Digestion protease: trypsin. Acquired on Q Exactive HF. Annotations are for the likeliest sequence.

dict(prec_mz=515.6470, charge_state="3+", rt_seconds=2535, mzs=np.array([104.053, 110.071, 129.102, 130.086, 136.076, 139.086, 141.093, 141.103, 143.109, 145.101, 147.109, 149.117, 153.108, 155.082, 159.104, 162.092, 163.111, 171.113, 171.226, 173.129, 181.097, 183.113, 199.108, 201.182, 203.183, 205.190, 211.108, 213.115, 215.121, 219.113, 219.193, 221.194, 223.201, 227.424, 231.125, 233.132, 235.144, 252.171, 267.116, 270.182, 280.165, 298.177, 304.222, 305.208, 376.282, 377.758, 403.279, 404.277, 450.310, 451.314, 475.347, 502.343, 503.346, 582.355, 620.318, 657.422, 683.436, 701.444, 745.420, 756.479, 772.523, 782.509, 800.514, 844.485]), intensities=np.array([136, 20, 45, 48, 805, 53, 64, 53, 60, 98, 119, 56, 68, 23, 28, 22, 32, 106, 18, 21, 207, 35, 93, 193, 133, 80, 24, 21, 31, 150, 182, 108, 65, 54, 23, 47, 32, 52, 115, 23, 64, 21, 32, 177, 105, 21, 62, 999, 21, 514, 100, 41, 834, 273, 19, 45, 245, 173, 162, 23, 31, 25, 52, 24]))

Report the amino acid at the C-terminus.
Lysine (K)

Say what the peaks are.
451.314 (y1 +K(itraq8)), 582.355 (y2 +M), 745.420 (y3 +Y), 844.485 (y4 +V), 404.277 (b1 +(itraq8)-V), 503.346 (b2 +V), 701.444 (b4 +PT), 800.514 (b5 +V), 683.436 (b4-H2O), 782.509 (b5-H2O), 376.282 (a1), 475.347 (a2), 772.523 (a5), 171.113 (internal PT-CO), 181.097 (internal PT-H2O), 199.108 (internal PT), 104.053 (M immonium), 136.076 (Y immonium), 305.208 (cleaved tag)

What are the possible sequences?
(itraq8)-VVPTVYMK(itraq8), probability 99%

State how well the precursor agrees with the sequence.
m/z (calc) = 515.6492; error = -4.3 ppm.

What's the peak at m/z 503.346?
Peak at m/z 503.346, assigned b2: the first 2 residues (VV), charge 1+.